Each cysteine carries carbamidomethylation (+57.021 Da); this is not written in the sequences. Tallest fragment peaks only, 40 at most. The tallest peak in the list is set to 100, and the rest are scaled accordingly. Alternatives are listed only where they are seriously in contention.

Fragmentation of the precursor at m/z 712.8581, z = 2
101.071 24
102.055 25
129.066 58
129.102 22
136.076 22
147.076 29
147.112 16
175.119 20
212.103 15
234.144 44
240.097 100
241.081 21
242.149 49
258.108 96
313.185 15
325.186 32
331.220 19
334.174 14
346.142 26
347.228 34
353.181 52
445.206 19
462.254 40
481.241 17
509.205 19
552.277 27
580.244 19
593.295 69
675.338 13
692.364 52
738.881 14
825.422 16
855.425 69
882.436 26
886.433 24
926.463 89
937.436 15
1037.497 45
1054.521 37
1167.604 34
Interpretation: Q(+0.98)QIQAYVMDISK
How sure: 0.85
Also possible: QQ(+0.98)IQAYVMDISK [0.10]
PTMs: deamidation on Q1
Calculated mass: 1423.7017 Da
Matched intensity: 78%
Bonds covered: 10 of 11
Precursor neutral mass: 1423.702 Da
Order not fixed by the main ion series: Q1-Q2
Peak annotations (first sequence):
101.071 24 immonium Q
102.055 25 a1
129.066 58 n/a
129.102 22 y1-H2O
136.076 22 immonium Y
147.076 29 n/a
147.112 16 y1
175.119 20 n/a
212.103 15 n/a
234.144 44 y2
240.097 100 b2-H2O
241.081 21 b2-NH3
242.149 49 internal QI
258.108 96 b2
313.185 15 internal IQA
325.186 32 n/a
331.220 19 n/a
334.174 14 internal AYV
346.142 26 internal VMD
347.228 34 y3
353.181 52 b3-H2O
445.206 19 n/a
462.254 40 y4
481.241 17 b4-H2O
509.205 19 internal YVMD
552.277 27 b5-H2O
580.244 19 n/a
593.295 69 y5
675.338 13 y6-NH3
692.364 52 y6
738.881 14 n/a
825.422 16 n/a
855.425 69 y7
882.436 26 n/a
886.433 24 n/a
926.463 89 y8
937.436 15 n/a
1037.497 45 y9-NH3
1054.521 37 y9
1167.604 34 y10

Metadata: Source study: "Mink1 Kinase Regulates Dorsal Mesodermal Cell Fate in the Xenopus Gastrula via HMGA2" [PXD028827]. Origin (species): Xenopus tropicalis. The mass spectrometer used for acquisition was LTQ Orbitrap Elite.